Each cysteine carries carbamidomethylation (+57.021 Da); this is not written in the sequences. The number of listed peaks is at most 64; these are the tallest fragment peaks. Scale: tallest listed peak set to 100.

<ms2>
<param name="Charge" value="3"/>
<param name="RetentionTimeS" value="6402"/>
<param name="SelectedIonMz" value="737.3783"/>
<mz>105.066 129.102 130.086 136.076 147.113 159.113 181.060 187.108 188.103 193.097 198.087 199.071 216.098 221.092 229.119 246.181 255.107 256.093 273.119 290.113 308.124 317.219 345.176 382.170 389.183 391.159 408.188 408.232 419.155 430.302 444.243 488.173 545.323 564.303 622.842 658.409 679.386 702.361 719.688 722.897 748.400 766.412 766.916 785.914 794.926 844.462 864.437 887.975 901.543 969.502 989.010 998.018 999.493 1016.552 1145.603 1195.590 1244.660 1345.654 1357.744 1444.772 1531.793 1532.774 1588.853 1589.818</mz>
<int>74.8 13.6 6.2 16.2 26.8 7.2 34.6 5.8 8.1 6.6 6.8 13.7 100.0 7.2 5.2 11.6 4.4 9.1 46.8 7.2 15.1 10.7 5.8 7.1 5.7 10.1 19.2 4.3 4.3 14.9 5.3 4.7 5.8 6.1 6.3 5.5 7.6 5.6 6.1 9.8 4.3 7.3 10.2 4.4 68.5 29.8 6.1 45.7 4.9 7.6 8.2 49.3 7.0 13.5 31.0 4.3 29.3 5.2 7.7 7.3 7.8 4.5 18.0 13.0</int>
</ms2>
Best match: SQGYSVGSSLVEDDKLDLAVK (99%)
Elemental formula: C95H156N24O36; Precursor mass error: +0.8 ppm; Matched intensity: 77%; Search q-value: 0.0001; Measured neutral mass: 2209.113 Da
Explained peaks: {"216.098": "b2", "794.926": "y15(2+)", "998.018": "y19(2+)", "273.119": "b3", "887.975": "y17(2+)", "1145.603": "y10", "844.462": "y16(2+)", "1244.660": "y11", "147.113": "y1", "1588.853": "y15", "136.076": "Imm-Y", "308.124": "internal GYS", "430.302": "y4", "199.071": "b2-NH3", "129.102": "y1-H2O", "1016.552": "y9", "246.181": "y2", "317.219": "y3", "766.916": "y14(2+) M+1", "722.897": "y13(2+)", "256.093": "b3-NH3", "989.010": "y19-H2O(2+)", "188.103": "a2", "1531.793": "y14", "1357.744": "y12", "969.502": "y18(2+)", "679.386": "y12(2+)", "766.412": "y14(2+)", "1444.772": "y13", "290.113": "internal GYS-H2O", "221.092": "internal GY", "159.113": "y3(2+)", "198.087": "b2-H2O", "193.097": "internal GY-CO", "622.842": "y11(2+)", "130.086": "y1-NH3", "564.303": "y10-H2O(2+)", "187.108": "internal SV", "545.323": "y5", "345.176": "internal GSSL", "658.409": "y6", "229.119": "internal VE", "901.543": "y8", "255.107": "b3-H2O", "785.914": "y15-H2O(2+)", "419.155": "b4-NH3"}

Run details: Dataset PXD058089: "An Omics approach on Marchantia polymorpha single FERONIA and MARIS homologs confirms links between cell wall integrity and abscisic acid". The origin of the sample is Marchantia polymorpha. Experimental condition: run type: fraction series; material: thallus with rhizoids; pooled conditions: Tak-1, Tak-2, Mpfer-1, Mpmri-1; extract: strong cation exchange fractionation; fraction: SCX fraction 6. Protease: trypsin. Mass spectrometer: Q Exactive Plus. Fragmentation method: HCD.